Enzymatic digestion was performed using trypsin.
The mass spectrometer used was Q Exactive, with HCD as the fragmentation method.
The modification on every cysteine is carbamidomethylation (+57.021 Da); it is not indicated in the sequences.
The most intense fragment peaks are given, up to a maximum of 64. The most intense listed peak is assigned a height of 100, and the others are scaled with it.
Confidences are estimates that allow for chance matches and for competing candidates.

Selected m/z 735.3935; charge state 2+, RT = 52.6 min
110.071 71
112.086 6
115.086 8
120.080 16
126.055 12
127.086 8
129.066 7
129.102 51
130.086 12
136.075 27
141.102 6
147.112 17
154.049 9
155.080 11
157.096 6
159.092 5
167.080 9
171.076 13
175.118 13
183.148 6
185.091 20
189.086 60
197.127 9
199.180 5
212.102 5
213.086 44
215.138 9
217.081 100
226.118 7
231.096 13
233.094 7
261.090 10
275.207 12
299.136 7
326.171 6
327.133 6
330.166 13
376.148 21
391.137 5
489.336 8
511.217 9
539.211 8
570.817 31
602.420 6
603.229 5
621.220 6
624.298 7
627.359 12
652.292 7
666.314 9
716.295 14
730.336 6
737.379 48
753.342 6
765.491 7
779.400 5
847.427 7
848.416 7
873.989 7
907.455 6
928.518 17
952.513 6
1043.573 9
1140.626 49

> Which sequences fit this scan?
SELPDYYLTIKK
Probability correct: 0.99

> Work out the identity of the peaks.
- 129.102: y1-H2O
- 130.086: y1-NH3
- 136.075: Y immonium
- 147.112: y1
- 189.086: a2
- 217.081: b2
- 275.207: y2
- 326.171: internal LPD
- 330.166: b3
- 376.148: internal PDY
- 489.336: y4
- 539.211: internal PDYY
- 570.817: y9++
- 602.420: y5
- 627.359: y10++
- 652.292: internal PDYYL
- 753.342: internal PDYYLT
- 765.491: y6
- 1043.573: y8
- 1140.626: y9

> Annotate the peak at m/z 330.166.
m/z 330.166 represents b3, namely the first 3 residues (SEL), charge 1+.

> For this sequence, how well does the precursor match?
The error is -6.1 ppm, given a calculated m/z of 735.3979.